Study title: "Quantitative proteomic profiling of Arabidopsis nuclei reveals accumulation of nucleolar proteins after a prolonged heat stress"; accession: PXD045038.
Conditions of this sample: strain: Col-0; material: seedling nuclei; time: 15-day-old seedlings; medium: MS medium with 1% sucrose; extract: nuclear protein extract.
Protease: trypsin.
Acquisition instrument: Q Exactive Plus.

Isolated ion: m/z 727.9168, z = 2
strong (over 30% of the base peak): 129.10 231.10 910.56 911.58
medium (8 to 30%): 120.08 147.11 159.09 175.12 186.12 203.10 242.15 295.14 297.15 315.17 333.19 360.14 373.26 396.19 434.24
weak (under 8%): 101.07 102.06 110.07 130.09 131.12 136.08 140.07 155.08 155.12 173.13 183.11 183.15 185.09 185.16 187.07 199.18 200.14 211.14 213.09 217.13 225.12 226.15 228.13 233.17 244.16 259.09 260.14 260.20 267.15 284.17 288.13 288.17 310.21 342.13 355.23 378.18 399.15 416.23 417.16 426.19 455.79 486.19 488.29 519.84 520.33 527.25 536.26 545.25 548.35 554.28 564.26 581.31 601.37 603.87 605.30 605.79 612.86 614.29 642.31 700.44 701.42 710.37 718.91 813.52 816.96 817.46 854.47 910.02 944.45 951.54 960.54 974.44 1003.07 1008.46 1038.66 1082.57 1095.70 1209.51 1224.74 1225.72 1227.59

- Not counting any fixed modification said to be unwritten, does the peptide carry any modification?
  None.

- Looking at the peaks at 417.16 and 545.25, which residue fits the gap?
  Taking the difference yields 128.09, in agreement with lysine (K), residue mass 128.09.

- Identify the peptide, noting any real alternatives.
  TEEGKPLVLDVVR
Estimated probability: 0.99
Competing matches: none

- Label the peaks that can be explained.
  - y_8, 910.56
- b_2, 231.10
- a_2, 203.10
- EGK internal, 315.17
- b_3, 360.14
- y_3, 373.26
- y_1, 175.12
- b_4, 417.16
- y_5, 601.37
- y_10, 1095.70
- b_5, 545.25
- y_6, 700.44
- y_11(2+), 612.86
- y_11, 1224.74
- y_11-H2O(2+), 603.87
- y_8(2+), 455.79
- b_5-H2O, 527.25
- y_7, 813.52
- y_4, 488.29
- b_3-H2O, 342.13
- b_4-H2O, 399.15
- b_2-H2O, 213.09
- Imm-E, 102.06
- y_9(2+), 519.84
- y_10(2+), 548.35
- b_8, 854.47
- b_10, 1082.57
- y_9, 1038.66
- precursor-H2O(2+), 718.91
- PLV internal, 310.21
- b_6, 642.31